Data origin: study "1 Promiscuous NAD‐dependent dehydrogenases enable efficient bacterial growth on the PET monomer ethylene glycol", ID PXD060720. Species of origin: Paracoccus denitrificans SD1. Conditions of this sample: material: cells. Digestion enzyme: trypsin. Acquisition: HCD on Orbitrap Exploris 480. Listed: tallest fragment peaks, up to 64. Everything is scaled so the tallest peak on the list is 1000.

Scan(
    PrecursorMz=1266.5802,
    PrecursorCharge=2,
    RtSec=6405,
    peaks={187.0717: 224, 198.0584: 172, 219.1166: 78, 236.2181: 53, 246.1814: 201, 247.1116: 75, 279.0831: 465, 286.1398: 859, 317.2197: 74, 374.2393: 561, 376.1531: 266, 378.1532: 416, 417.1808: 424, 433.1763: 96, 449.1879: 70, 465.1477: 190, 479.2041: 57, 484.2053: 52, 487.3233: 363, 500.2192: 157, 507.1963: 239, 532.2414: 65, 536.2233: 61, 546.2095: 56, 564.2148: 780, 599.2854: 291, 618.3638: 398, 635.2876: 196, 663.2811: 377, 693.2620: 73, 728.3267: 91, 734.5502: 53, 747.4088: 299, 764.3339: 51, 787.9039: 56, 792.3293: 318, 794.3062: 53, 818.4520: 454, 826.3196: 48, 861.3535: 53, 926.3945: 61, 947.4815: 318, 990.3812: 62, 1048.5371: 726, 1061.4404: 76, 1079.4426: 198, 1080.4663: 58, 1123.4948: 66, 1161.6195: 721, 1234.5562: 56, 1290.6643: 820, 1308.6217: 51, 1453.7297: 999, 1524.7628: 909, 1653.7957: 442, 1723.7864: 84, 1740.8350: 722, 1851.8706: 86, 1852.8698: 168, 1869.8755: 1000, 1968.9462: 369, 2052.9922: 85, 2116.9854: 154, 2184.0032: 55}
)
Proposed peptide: DAVMM[Oxidation]VESEAYELTEAEMLGAVK
P(correct): 0.80
Lower-ranked matches: DAVM[Oxidation]MVESEAYELTEAEMLGAVK, probability 0.20
These differ only in where the modification sits.
Protein: Polyribonucleotide nucleotidyltransferase (pnp, A1B5P9)
Location: 190-212
Neutral mass: 2531.146 Da
What each peak is (first sequence):
y17: 1869.8755
y13: 1453.7297
y14: 1524.7628
b3: 286.1398
y12: 1290.6643
b5: 564.2148
y10: 1048.5371
y16: 1740.8350
y11: 1161.6195
y4: 374.2393
internal-MM[Oxidation]: 279.0831
y8: 818.4520
y15: 1653.7957
b4: 417.1808
internal-VMM[Oxidation]: 378.1532
y6: 618.3638
b6: 663.2811
y18: 1968.9462
y5: 487.3233
y9: 947.4815
b7: 792.3293
y7: 747.4088
b6-CH4SO: 599.2854
internal-M[Oxidation]VE: 376.1531
internal-MM[Oxidation]VE: 507.1963
b2: 187.0717
y2: 246.1814
b10: 1079.4426
a6: 635.2876
y17-NH3: 1852.8698
b5-CH4SO: 500.2192
b7-CH4SO: 728.3267
y17-H2O: 1851.8706
internal-M[Oxidation]V-CO: 219.1166
b10-H2O: 1061.4404
internal-M[Oxidation]V: 247.1116
y3: 317.2197
internal-AVMM[Oxidation]: 449.1879
b9-H2O: 990.3812
a5: 536.2233
b5-H2O: 546.2095
b8-H2O: 861.3535
a7: 764.3339